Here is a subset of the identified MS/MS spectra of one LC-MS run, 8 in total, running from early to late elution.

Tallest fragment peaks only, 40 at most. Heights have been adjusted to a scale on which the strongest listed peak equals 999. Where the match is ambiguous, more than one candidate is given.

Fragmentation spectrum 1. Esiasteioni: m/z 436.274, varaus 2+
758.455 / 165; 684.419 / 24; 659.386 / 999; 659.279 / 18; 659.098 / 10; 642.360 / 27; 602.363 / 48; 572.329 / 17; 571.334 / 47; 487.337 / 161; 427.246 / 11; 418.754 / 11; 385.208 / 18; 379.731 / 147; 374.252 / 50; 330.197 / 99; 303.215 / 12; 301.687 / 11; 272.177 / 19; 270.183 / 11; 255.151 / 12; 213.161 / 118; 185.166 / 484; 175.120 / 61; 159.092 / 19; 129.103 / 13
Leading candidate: LVGDIAKR
Estimated confidence: very strong, 99%
What each peak is: y1 175.12 | y2 303.22 | y3 374.25 | y4 487.34 | y5 602.36 | y5++ 301.69 | y6 659.39 | y6++ 330.20 | y7 758.46 | y7++ 379.73 | b2 213.16 | b3 270.18 | b4 385.21 | y6-NH3 642.36 | a2 185.17

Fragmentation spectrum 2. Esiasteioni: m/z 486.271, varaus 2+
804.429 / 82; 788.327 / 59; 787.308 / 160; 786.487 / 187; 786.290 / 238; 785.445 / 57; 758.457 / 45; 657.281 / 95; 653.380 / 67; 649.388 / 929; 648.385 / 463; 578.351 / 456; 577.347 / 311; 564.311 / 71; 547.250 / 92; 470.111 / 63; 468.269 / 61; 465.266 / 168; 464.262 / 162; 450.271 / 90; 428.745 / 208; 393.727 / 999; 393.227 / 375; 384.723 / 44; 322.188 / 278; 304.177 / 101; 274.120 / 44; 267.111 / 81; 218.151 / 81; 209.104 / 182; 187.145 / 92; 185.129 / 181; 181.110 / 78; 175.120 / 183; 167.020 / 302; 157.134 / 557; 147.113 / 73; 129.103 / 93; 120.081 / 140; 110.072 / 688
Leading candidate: HEIALFNK
Estimated confidence: strong, 90%
What each peak is: y1 147.11 | b2 267.11 | b5 564.31 | y1-H2O 129.10 | immonium H 110.07 | immonium F 120.08

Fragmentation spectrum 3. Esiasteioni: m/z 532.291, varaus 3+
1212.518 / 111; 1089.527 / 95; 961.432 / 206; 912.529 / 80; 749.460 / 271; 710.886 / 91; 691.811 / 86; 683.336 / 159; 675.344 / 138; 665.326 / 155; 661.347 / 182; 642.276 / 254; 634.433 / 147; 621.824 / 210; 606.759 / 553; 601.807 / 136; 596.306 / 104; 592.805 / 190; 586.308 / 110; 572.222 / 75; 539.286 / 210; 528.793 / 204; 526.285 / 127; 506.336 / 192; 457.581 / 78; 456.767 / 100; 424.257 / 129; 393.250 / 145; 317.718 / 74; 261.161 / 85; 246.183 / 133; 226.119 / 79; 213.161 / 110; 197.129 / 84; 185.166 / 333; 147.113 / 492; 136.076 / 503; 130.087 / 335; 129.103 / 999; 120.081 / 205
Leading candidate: (-17.03)-QLKADGSYDKLFVK
Estimated confidence: very strong, 99%
What each peak is: y1 147.11 | y2 246.18 | y3 393.25 | y3++ 197.13 | y4 506.34 | y5 634.43 | y5++ 317.72 | y6 749.46 | y7 912.53 | y7++ 456.77 | y9++ 528.79 | y10++ 586.31 | y11++ 621.82 | y12+++ 457.58 | b4 424.26 | b5 539.29 | b6 596.31 | b7 683.34 | b9 961.43 | b10 1089.53 | b11++ 601.81 | b12++ 675.34 | y1-H2O 129.10 | y1-NH3 130.09 | b7-H2O 665.33 | b11-H2O++ 592.81 | p-H2O+++ 526.29 | internal LF 261.16 | immonium F 120.08 | immonium Y 136.08

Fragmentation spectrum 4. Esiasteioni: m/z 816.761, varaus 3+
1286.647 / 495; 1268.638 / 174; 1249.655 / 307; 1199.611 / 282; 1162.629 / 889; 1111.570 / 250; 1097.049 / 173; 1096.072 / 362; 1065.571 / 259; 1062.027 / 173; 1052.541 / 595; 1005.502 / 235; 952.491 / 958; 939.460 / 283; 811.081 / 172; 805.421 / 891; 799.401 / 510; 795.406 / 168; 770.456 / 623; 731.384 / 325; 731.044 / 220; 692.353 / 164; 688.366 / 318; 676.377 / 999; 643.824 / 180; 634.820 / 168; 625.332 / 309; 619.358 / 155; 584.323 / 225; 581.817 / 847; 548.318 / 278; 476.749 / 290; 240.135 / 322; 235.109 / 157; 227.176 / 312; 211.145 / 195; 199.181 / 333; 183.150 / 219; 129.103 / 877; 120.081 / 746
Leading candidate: KEPVQQDGGLFSPLFEGASTGRK
Estimated confidence: very strong, 99%
What each peak is: y5 548.32 | y6 619.36 | y7 676.38 | y8 805.42 | y9 952.49 | y9++ 476.75 | y10 1065.57 | y11 1162.63 | y11++ 581.82 | y12 1249.66 | y12++ 625.33 | y21++ 1096.07 | y21+++ 731.04 | b9 939.46 | b10 1052.54 | b11 1199.61 | b12 1286.65 | b12++ 643.82 | b13++ 692.35 | y1-H2O 129.10 | b2-H2O 240.14 | b12-H2O 1268.64 | b12-H2O++ 634.82 | p-NH3+++ 811.08 | internal PL-CO 183.15 | internal PL 211.15 | internal FS 235.11 | immonium F 120.08 | y21+++ isotope 731.38

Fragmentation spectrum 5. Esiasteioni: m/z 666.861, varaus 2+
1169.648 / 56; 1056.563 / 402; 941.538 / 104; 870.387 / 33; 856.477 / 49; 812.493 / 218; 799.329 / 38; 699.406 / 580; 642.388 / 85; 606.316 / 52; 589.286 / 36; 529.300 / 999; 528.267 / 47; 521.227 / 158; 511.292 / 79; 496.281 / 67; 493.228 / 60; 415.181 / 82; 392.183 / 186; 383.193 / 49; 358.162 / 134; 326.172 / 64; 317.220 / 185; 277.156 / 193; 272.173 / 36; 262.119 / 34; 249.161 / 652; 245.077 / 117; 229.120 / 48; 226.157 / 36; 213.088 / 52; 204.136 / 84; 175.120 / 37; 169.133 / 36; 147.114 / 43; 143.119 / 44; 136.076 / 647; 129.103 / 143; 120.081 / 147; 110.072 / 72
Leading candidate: YLDEIGIPDLGK
Estimated confidence: very strong, 99%
What each peak is: y1 147.11 | y2 204.14 | y3 317.22 | y5 529.30 | y6 642.39 | y7 699.41 | y8 812.49 | y9 941.54 | y10 1056.56 | y11 1169.65 | b2 277.16 | b3 392.18 | b4 521.23 | y1-H2O 129.10 | y5-H2O 511.29 | a2 249.16 | internal PD 213.09 | internal LD 229.12 | internal DE 245.08 | internal IPD 326.17 | internal LDE 358.16 | internal GIPD 383.19 | internal DEIG 415.18 | immonium Y 136.08

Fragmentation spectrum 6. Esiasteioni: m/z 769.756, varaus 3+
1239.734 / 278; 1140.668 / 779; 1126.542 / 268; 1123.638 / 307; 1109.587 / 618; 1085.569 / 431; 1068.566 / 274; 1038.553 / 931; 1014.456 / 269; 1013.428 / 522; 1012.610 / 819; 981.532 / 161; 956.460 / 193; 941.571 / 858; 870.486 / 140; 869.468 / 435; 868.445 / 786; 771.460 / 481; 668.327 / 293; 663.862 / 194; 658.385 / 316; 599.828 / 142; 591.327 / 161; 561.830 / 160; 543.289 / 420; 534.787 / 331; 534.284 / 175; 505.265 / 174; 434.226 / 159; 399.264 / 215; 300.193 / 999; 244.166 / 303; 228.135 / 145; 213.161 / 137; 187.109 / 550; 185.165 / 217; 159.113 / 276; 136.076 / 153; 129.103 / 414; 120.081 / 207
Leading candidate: KPKDMAVVSEIAGIVTYAGETK
Estimated confidence: strong, 90%
What each peak is: y4 434.23 | y5 505.27 | y6 668.33 | y8 868.45 | y9 981.53 | y10 1038.55 | y11 1109.59 | b10 1085.57 | b10++ 543.29 | b11++ 599.83 | b13++ 663.86 | y1-H2O 129.10 | b10-H2O++ 534.28 | immonium Y 136.08
Looks chimeric with: SVLVQAGILSVDLPK (2+), giving b2 187.11 | y2 244.17 | b3 300.19 | b4 399.26 | y6 658.39 | y7 771.46 | y9 941.57 | y10 1012.61 | y11 1140.67 | y12 1239.73

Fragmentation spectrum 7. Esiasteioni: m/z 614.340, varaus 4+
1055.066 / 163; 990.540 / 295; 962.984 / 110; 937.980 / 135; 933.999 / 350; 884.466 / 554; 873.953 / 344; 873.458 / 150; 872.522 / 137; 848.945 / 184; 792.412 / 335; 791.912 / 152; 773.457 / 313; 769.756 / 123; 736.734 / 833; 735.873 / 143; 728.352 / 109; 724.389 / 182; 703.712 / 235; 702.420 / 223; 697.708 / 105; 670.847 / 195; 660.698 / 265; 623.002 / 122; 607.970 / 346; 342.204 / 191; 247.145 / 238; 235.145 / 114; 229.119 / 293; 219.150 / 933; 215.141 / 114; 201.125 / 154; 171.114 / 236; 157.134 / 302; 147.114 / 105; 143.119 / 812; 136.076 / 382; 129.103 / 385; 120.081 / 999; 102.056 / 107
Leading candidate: FVVELVALKDAERWLNEHASK
Estimated confidence: very strong, 99%
What each peak is: y1 147.11 | y11++ 670.85 | y12++ 728.35 | y13++ 792.41 | y14++ 848.95 | y15++ 884.47 | y16++ 934.00 | y16+++ 623.00 | y17++ 990.54 | y17+++ 660.70 | y18++ 1055.07 | y18+++ 703.71 | y19+++ 736.73 | y20+++ 769.76 | b2 247.15 | y1-H2O 129.10 | a2 219.15 | internal VA-CO 143.12 | internal VA 171.11 | internal VE-CO 201.13 | internal VE 229.12 | internal VEL 342.20 | immonium E 102.06 | immonium F 120.08

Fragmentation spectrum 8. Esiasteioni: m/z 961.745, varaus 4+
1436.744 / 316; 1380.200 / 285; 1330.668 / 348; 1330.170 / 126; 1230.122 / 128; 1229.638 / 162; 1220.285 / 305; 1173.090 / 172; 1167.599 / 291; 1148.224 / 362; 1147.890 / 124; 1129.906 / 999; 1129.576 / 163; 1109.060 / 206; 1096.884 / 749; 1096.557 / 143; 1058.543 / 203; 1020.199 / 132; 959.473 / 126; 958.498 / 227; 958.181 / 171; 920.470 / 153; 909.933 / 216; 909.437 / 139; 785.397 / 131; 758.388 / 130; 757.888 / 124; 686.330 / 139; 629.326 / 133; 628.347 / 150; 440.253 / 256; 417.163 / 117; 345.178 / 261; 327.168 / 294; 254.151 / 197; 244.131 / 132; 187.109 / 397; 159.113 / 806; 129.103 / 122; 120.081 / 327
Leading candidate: SVGTIVDDSVIVSDIKADLVGMDGSDGLATKVYSFGGR
Estimated confidence: strong, 90%
What each peak is: y6 686.33 | y7 785.40 | y12++ 628.35 | y15++ 757.89 | y18++ 909.44 | y26++ 1330.17 | y32+++ 1096.56 | y33+++ 1129.58 | b2 187.11 | b3 244.13 | b4 345.18 | b28++ 1380.20 | b4-H2O 327.17 | b5-H2O 440.25 | a2 159.11 | internal VDDS 417.16 | immonium F 120.08 | y15++ isotope 758.39 | y18++ isotope 909.93 | y26++ isotope 1330.67

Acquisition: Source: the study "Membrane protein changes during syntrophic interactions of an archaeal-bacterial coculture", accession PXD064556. Organisms in this study: Nitratidesulfovibrio vulgaris str. Hildenborough and Methanococcus maripaludis S2. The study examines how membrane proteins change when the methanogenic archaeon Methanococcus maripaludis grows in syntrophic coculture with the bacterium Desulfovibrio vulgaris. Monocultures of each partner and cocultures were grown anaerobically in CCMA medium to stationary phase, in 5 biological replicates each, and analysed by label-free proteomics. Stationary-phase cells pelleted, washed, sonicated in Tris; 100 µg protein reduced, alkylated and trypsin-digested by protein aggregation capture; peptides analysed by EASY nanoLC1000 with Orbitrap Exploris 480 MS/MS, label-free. The sample: material: whole cells; medium: CCMA medium, anaerobic, 37 °C; time: stationary phase. Protein digestion was performed with trypsin. MS2 spectra: HCD, acquired on Orbitrap Exploris 480.